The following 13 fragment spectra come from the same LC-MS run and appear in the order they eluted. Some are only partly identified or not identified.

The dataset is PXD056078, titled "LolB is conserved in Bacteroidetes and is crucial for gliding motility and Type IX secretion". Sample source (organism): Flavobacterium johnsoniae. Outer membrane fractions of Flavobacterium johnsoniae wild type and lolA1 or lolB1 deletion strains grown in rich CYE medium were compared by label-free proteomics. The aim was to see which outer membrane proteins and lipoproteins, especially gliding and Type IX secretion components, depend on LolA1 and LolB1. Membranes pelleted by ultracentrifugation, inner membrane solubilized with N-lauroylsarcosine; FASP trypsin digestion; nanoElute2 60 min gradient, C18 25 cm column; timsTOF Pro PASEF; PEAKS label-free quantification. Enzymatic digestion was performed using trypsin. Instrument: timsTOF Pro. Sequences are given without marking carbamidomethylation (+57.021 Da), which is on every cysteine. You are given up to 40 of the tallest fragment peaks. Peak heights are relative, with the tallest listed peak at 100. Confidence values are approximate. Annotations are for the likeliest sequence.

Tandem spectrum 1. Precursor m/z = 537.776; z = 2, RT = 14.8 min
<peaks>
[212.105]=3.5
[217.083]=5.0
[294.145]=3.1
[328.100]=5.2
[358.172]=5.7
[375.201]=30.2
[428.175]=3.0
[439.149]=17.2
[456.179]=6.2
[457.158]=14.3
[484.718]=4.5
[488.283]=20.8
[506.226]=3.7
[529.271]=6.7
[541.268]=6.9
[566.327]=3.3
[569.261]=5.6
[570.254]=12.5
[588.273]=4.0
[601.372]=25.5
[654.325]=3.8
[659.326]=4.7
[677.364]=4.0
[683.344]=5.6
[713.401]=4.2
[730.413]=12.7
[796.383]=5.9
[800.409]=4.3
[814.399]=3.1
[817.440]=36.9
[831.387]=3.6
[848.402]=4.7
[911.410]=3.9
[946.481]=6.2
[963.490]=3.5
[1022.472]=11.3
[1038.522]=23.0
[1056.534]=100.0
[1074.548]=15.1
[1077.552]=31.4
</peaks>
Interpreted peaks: [(375.201, "y3"), (488.283, "y4"), (601.372, "y5"), (730.413, "y6"), (817.440, "y7"), (946.481, "y8"), (814.399, "b7"), (358.172, "y3-NH3"), (800.409, "y7-NH3"), (456.179, "b4-H2O"), (457.158, "b4-NH3"), (569.261, "b5-H2O"), (796.383, "b7-H2O"), (911.410, "b8-NH3"), (529.271, "precursor-NH3 2+"), (1074.548, "precursor")]
Top candidate: QESELINNK - 0.99
Mods: none; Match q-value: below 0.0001; Order taken from the database: N8-K9

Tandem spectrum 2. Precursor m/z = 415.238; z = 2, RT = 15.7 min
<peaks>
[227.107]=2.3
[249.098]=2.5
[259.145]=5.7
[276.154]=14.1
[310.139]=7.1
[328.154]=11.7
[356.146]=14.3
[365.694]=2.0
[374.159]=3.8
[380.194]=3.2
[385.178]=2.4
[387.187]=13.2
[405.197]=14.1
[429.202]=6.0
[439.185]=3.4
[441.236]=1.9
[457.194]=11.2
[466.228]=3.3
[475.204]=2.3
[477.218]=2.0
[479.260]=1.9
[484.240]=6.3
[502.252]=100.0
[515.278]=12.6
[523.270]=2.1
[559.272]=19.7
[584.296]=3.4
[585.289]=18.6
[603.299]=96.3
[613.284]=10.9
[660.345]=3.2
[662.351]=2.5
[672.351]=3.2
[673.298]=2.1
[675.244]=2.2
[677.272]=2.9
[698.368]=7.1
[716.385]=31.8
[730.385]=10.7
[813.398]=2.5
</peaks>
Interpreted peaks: [(276.154, "y2"), (405.197, "y3"), (502.252, "y4"), (603.299, "y5"), (716.385, "y6"), (387.187, "y3-H2O"), (484.240, "y4-H2O"), (585.289, "y5-H2O"), (698.368, "y6-H2O"), (356.146, "internal PEE"), (441.236, "internal ITPE"), (457.194, "internal TPEE")]
Top candidate: IITPEEK - 0.99
Mods: none; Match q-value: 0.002; Species: Flavobacterium johnsoniae; Order taken from the database: E6-K7

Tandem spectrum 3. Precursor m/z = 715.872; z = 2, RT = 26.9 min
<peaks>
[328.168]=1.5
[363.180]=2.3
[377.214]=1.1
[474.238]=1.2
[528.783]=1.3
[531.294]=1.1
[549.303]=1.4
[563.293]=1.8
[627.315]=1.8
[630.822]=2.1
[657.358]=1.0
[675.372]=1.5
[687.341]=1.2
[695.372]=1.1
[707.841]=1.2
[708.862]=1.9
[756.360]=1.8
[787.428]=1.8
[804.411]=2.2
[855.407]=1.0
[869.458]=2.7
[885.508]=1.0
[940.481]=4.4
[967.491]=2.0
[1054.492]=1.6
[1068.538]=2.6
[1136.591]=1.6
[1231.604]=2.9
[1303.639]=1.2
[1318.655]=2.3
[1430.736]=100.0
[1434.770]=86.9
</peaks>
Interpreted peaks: [(627.315, "y5"), (756.360, "y6"), (869.458, "y7"), (940.481, "y8"), (1068.538, "y9"), (1231.604, "y10"), (675.372, "b6"), (967.491, "b8"), (474.238, "b4-NH3"), (1430.736, "precursor")]
Top candidate: KAYQAIEYSVMK - 0.90
Mods: none; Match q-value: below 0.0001; Species: Flavobacterium johnsoniae; Order taken from the database: K1-A2, S9-K12

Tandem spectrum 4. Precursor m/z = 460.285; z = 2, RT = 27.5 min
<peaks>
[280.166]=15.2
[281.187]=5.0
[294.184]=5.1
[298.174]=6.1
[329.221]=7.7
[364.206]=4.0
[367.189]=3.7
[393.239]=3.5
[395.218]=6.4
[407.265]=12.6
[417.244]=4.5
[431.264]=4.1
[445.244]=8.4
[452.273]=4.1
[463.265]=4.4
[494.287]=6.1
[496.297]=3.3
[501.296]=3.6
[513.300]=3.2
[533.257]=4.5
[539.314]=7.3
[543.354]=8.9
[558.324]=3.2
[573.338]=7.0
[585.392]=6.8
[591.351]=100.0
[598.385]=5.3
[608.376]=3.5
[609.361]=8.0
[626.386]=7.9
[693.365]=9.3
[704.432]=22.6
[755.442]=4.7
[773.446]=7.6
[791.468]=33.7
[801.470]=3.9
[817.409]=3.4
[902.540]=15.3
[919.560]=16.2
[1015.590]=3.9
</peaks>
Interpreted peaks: [(294.184, "y2"), (407.265, "y3"), (591.351, "y5"), (704.432, "y6"), (791.468, "y7"), (329.221, "b3"), (513.300, "b5"), (626.386, "b6"), (773.446, "b7"), (573.338, "y5-H2O"), (608.376, "b6-H2O"), (609.361, "b6-NH3"), (755.442, "b7-H2O"), (919.560, "precursor"), (280.166, "internal SIP-H2O"), (298.174, "internal SIP"), (445.244, "internal PSLF")]
Top candidate: KSIPSLFK - 0.99
Mods: none; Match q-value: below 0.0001; Species: Flavobacterium johnsoniae; Order taken from the database: P4-S5

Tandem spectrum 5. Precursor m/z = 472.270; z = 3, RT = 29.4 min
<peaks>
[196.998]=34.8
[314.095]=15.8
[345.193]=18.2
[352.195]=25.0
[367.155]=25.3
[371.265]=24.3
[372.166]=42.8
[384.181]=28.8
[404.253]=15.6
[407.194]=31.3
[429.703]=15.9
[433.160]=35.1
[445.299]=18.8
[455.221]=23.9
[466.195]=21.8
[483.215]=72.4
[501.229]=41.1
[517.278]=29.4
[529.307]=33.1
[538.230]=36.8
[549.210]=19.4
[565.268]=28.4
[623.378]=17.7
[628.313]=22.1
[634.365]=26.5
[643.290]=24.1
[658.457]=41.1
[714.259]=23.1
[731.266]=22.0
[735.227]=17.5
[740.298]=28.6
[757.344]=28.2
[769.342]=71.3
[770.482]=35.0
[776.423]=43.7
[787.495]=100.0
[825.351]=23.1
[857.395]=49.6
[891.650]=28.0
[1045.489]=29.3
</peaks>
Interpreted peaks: [(658.457, "y6"), (787.495, "y7"), (628.313, "b6"), (757.344, "b7"), (429.703, "b8 2+"), (483.215, "b5-NH3")]
Top candidate: KGENAQETLALIK - 0.90
Mods: none; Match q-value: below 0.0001; Order taken from the database: K1-Q6, L9-K13

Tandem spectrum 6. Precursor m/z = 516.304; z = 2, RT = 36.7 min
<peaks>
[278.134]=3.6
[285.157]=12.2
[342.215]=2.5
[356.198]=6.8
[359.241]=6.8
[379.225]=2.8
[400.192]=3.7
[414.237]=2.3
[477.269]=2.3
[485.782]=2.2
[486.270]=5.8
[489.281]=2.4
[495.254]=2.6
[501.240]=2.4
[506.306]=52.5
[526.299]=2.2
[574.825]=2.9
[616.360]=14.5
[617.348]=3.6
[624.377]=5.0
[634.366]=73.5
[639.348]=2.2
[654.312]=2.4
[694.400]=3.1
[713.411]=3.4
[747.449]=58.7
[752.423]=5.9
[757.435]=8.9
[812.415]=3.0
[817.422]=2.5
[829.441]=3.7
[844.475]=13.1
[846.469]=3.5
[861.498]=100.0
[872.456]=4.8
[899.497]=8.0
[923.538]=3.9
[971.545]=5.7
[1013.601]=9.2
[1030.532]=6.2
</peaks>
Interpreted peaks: [(359.241, "y3"), (506.306, "y4"), (634.366, "y5"), (747.449, "y6"), (861.498, "y7"), (285.157, "b3"), (526.299, "b5"), (342.215, "y3-NH3"), (489.281, "y4-NH3"), (617.348, "y5-NH3"), (844.475, "y7-NH3")]
Top candidate: AVNLQFIAR - 0.99
Mods: none; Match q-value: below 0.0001; Order taken from the database: A1-V2, I7-R9

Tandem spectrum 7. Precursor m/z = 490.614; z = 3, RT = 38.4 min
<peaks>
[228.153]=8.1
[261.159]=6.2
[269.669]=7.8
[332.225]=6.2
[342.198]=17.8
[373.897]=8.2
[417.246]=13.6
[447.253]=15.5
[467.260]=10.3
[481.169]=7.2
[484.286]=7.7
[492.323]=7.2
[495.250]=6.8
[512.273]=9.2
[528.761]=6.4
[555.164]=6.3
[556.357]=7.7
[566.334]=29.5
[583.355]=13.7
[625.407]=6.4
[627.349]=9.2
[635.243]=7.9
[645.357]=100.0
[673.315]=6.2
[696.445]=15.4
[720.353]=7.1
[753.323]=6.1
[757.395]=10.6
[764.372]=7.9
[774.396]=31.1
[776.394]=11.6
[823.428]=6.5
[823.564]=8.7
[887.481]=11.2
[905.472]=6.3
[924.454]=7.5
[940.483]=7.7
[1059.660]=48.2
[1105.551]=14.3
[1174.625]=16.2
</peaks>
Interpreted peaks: [(417.246, "y3"), (645.357, "y5"), (774.396, "y6"), (887.481, "y7"), (228.153, "b4 2+"), (583.355, "b5"), (696.445, "b6"), (627.349, "y5-H2O"), (566.334, "b5-NH3"), (484.286, "internal KNIQ")]
Top candidate: VKNIQIEDLLER - 0.90
Mods: none; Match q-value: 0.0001; Order taken from the database: V1-I4, D8-L9, L10-R12

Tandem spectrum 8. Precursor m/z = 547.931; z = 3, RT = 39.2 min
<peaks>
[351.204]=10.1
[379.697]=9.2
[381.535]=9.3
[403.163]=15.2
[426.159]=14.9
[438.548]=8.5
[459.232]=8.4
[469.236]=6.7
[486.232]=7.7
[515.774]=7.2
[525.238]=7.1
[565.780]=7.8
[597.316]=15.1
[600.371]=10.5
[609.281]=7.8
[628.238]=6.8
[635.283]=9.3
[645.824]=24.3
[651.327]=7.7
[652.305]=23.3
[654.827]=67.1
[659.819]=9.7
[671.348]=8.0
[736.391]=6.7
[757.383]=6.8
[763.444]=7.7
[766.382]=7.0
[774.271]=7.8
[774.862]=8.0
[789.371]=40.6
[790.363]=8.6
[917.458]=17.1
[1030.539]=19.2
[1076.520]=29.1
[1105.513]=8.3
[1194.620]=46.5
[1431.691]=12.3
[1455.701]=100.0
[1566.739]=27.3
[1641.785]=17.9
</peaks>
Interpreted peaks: [(351.204, "y3"), (652.305, "y5"), (789.371, "y6"), (917.458, "y7"), (459.232, "y7 2+"), (1030.539, "y8"), (515.774, "y8 2+"), (597.316, "y9 2+"), (654.827, "y10 2+"), (1455.701, "y11"), (635.283, "y5-NH3"), (645.824, "y10-H2O 2+"), (1566.739, "y12-H2O")]
Top candidate: GEFDYIKHWDFGK - 0.99
Mods: none; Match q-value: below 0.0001; Order taken from the database: G1-E2, W9-D10, F11-K13

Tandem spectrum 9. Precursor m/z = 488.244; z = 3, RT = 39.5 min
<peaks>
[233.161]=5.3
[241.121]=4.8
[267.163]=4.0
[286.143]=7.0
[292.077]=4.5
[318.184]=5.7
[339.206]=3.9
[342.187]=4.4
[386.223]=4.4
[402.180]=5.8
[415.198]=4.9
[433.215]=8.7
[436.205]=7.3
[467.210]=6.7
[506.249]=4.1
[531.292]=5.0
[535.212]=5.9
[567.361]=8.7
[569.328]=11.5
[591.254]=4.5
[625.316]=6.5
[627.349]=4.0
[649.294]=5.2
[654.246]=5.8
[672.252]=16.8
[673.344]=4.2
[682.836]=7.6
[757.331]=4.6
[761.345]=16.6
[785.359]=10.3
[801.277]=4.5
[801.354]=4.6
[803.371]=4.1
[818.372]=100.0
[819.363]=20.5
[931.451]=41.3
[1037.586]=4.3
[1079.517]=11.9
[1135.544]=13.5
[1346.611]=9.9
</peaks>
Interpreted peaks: [(761.345, "y6"), (818.372, "y7"), (931.451, "y8"), (1135.544, "y10"), (801.354, "y7-NH3"), (1346.611, "y12-NH3"), (627.349, "b6-H2O"), (292.077, "internal CM"), (318.184, "internal LGF")]
Top candidate: VDLGFIGSCMVHK - 0.90
Mods: only the fixed ones; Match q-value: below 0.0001; Order taken from the database: V1-L3, G4-F5, S8-K13

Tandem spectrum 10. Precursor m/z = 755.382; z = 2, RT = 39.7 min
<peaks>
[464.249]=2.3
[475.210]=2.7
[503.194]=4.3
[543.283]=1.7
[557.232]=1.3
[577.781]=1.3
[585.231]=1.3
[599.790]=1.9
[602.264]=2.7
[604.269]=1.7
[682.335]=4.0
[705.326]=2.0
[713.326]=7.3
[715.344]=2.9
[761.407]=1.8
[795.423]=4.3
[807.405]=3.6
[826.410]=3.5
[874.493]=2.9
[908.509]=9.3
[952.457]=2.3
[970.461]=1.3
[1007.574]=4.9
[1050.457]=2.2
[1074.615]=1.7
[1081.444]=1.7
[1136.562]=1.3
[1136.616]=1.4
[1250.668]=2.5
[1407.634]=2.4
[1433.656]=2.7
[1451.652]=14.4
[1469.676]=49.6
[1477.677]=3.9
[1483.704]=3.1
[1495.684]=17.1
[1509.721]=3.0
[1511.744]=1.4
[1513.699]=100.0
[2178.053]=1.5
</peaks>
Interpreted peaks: [(682.335, "y6"), (795.423, "y7"), (908.509, "y8"), (1007.574, "y9"), (1136.616, "y10"), (1250.668, "y11"), (503.194, "b4"), (602.264, "b5"), (715.344, "b6"), (585.231, "b5-NH3")]
Top candidate: VCNEVIIVDSFSK - 0.90
Mods: only the fixed ones; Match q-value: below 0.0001; Species: Flavobacterium johnsoniae; Order taken from the database: V1-C2, V8-K13

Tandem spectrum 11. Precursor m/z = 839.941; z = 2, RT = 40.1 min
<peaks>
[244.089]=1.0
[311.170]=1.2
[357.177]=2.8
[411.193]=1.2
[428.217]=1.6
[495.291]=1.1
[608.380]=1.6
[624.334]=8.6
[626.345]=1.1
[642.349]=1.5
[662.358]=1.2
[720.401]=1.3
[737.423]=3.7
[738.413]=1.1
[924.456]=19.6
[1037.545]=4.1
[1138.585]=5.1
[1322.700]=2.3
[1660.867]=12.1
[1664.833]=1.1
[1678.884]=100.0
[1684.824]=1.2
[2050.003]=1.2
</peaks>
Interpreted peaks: [(924.456, "y8"), (1037.545, "y9"), (1138.585, "y10"), (626.345, "y11 2+"), (1322.700, "y12"), (244.089, "b2"), (357.177, "b3"), (428.217, "b4"), (642.349, "b6"), (411.193, "b4-NH3"), (624.334, "b6-H2O"), (737.423, "b7-H2O"), (738.413, "b7-NH3"), (1678.884, "precursor")]
Top candidate: ENLALTLPHLSDAER - 0.90
Mods: none; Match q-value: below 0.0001; Species: Flavobacterium johnsoniae; Order taken from the database: E1-N2, P8-R15

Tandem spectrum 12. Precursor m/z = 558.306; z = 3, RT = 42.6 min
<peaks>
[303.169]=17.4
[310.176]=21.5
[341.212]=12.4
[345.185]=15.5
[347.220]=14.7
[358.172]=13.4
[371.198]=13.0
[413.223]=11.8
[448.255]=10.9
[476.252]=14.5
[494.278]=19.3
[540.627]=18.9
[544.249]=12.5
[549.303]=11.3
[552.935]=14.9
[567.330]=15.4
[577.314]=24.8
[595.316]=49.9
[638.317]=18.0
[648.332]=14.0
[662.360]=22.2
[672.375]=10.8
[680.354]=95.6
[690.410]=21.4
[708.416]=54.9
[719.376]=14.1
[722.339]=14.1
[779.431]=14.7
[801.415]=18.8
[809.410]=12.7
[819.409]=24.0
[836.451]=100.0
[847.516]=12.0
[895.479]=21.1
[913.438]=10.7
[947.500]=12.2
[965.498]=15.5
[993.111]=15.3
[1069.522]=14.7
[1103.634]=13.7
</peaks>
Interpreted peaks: [(310.176, "y2"), (680.354, "y5"), (779.431, "y6"), (836.451, "y7"), (965.498, "y8"), (494.278, "b4"), (595.316, "b5"), (708.416, "b6"), (662.360, "y5-H2O"), (819.409, "y7-NH3"), (947.500, "y8-H2O"), (577.314, "b5-H2O"), (690.410, "b6-H2O"), (567.330, "a5"), (448.255, "internal KAFT")]
Top candidate: FKAFTLEGVEQIYK - 0.99
Mods: none; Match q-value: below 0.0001; Order taken from the database: F1-F4, E10-I12, Y13-K14

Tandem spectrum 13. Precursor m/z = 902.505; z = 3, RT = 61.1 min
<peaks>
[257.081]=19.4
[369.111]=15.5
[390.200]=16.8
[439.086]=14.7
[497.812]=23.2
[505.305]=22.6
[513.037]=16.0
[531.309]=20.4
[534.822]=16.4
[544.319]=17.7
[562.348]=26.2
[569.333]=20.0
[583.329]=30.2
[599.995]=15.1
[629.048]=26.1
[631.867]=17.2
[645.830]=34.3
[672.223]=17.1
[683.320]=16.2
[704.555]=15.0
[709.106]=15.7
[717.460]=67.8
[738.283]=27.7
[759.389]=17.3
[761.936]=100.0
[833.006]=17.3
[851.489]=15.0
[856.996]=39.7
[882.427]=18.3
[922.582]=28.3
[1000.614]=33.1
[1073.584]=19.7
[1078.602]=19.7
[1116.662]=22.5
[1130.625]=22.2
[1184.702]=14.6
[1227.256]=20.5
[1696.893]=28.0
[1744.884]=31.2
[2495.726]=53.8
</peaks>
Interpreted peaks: [(717.460, "y7"), (761.936, "y14 2+"), (1696.893, "y16"), (922.582, "b9"), (505.305, "b10 2+"), (1130.625, "y22-H2O 2+"), (583.329, "b12-H2O 2+"), (631.867, "b13-H2O 2+"), (1744.884, "b17-H2O")]
Top candidate: IVNTAKPVVSSSPFYDGLIGVLTSIK - 0.60